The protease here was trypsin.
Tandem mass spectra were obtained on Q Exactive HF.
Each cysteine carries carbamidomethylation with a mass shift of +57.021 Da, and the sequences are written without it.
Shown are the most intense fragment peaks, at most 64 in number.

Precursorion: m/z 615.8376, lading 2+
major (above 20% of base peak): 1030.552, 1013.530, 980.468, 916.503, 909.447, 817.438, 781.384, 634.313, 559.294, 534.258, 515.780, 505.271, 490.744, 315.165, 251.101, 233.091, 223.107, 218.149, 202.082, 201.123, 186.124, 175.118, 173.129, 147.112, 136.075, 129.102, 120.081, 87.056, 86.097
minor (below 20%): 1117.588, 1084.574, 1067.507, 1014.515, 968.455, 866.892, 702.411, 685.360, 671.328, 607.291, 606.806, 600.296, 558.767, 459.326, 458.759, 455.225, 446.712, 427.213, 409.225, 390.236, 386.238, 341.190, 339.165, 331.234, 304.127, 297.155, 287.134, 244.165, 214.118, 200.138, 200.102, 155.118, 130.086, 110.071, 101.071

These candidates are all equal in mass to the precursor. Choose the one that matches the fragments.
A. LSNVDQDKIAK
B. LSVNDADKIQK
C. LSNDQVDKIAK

Answer A: LSNVDQDKIAK. Series b and y, matched ions: 17 for A, 11 for B and 14 for C.

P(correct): 0.99
Peak annotations: {"y1 +K": 147.112, "y2 +A": 218.149, "y3 +I": 331.234, "y4 +K": 459.326, "y6 +QD": 702.411, "y7 +D": 817.438, "y7^2": 409.225, "y8 +V": 916.503, "y8^2": 458.759, "y9 +N": 1030.552, "y9^2": 515.780, "y10 +S": 1117.588, "y10^2": 559.294, "b2 +LS": 201.123, "b3 +N": 315.165, "b9": 1013.530, "b10 +A": 1084.574, "y1-18": 129.102, "y1-17": 130.086, "y2-18": 200.138, "b3-18": 297.155, "a2": 173.129, "int(NV-28)": 186.124, "int(SN)": 202.082, "int(NV)": 214.118, "L/I immonium": 86.097, "N immonium": 87.056, "Q immonium": 101.071}
Further peaks fit a co-eluting peptide: YSAQFESKDR, charge 2, m/z 615.79; its peaks: y1 175.118, b2 251.101, y4 505.271, y5 634.313, y6 781.384, y7 909.447, y9 1067.507